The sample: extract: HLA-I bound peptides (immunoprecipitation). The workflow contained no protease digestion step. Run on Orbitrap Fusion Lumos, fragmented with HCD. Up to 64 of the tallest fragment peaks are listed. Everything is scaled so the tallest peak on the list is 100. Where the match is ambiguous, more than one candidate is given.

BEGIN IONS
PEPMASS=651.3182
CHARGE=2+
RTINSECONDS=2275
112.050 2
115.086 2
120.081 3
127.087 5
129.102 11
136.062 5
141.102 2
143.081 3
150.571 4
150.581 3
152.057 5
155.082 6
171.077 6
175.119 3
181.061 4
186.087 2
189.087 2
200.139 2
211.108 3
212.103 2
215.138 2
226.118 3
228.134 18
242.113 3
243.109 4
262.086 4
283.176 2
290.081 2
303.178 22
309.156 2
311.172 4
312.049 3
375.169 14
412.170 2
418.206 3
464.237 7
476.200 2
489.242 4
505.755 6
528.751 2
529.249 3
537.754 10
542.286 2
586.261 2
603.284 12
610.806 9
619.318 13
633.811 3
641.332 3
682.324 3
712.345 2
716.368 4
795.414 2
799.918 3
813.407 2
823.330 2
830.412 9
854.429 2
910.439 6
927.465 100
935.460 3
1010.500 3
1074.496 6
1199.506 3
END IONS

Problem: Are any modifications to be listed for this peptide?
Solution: Yes, modified as follows: oxidation on M3.

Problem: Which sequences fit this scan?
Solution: LNM(ox)PNLNADQR, probability 99%

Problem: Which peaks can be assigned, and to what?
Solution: 175.119 is y1 | 186.087 is int NA | 200.139 is a2 | 211.108 is b2-NH3 | 212.103 is int PN | 228.134 is b2 | 262.086 is int NM(ox) | 303.178 is y2 | 311.172 is b3-CH4SO | 375.169 is b3 | 418.206 is y3 | 464.237 is y8²⁺ | 489.242 is y4 | 505.755 is y9-CH4SO²⁺ | 528.751 is y9-H2O²⁺ | 529.249 is y9-H2O²⁺ 13C | 537.754 is y9²⁺ | 586.261 is b5 | 603.284 is y5 | 619.318 is prec-CH4SO²⁺ | 682.324 is b6-NH3 | 716.368 is y6 | 830.412 is y7 | 910.439 is y8-NH3 | 927.465 is y8 | 935.460 is b9-CH4SO | 1010.500 is y9-CH4SO | 1074.496 is y9

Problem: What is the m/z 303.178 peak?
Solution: The m/z 303.178 peak is y2, meaning the last 2 residues (QR), charge 1+.

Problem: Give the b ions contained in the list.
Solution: b2, b3 and b5.

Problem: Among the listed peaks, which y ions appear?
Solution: y1, y2, y3, y4, y5, y6, y7, y8 and y9.